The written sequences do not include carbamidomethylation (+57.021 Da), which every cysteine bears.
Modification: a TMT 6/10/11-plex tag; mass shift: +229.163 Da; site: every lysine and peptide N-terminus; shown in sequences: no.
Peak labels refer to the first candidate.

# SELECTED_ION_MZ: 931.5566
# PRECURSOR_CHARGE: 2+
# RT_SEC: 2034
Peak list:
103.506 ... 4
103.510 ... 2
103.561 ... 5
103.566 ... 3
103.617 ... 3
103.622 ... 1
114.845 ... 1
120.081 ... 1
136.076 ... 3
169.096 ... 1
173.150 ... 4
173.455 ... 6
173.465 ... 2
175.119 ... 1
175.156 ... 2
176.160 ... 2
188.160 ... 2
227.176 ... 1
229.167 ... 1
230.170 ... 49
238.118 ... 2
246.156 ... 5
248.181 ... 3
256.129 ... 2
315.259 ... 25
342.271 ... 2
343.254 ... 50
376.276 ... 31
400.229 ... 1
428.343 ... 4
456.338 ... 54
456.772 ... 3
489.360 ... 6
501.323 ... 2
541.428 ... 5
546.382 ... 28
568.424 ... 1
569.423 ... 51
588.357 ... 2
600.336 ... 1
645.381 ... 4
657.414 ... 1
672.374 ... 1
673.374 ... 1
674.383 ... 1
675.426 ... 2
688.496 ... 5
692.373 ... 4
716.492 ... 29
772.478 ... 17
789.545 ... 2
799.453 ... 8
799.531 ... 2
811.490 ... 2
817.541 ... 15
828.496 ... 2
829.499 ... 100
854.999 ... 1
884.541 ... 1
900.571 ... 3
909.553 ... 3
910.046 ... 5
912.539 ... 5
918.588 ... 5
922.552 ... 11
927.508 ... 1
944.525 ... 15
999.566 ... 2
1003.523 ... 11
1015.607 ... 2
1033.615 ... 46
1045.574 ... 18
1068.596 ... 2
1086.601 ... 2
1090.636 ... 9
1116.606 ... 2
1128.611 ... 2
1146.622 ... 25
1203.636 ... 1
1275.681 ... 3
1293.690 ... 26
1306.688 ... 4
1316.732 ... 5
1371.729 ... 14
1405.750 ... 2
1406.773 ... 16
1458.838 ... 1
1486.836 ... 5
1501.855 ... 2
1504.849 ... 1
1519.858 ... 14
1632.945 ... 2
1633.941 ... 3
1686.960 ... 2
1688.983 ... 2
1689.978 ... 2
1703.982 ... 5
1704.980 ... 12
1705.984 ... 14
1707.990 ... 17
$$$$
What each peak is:
m/z 829.499: y6
m/z 456.338: b2
m/z 569.423: b3
m/z 343.254: b1
m/z 230.170: cleaved tag
m/z 1033.615: b7
m/z 376.276: y1
m/z 716.492: b4
m/z 546.382: y3
m/z 1293.690: y10
m/z 1146.622: y9
m/z 315.259: a1
m/z 1045.574: y8
m/z 772.478: y5
m/z 1406.773: y11
m/z 817.541: b5
m/z 944.525: y7
m/z 1519.858: y12
m/z 922.552: parent-H2O++
m/z 1090.636: b8
m/z 489.360: y2
m/z 688.496: a4
m/z 541.428: a3
m/z 918.588: b6
m/z 1316.732: b10
m/z 1486.836: b12
m/z 428.343: a2
m/z 900.571: b6-H2O
m/z 1275.681: y10-H2O
m/z 1015.607: b7-H2O
m/z 789.545: a5
m/z 799.531: b5-H2O
m/z 1128.611: y9-H2O
m/z 1501.855: y12-H2O
m/z 675.426: y4
m/z 811.490: y6-H2O
m/z 927.508: y7-NH3
m/z 227.176: internal LL
m/z 1458.838: a12
m/z 120.081: imm. F
m/z 657.414: y4-H2O
First choice: ILLFTTDGPEGLK (almost certain, 99%)
Elemental formula: C81[13C]8H146N16[15N]2O24
Monoisotopic mass: 1861.0966 Da
Precursor error: +1.1 ppm
Bonds covered: 12 of 12
From protein: Beta-galactosidase-1-like protein (GLB1L, Q6UWU2)
Taxon: Homo sapiens
Residues whose order the peaks leave open: none

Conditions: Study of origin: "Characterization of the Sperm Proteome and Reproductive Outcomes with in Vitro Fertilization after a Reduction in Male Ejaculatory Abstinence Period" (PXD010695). The biological source of the sample is Homo sapiens. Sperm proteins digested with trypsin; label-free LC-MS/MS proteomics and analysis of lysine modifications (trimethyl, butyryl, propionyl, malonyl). The protein sample was treated with trypsin for digestion. The mass spectrometer used was Orbitrap Fusion, with HCD as the fragmentation method.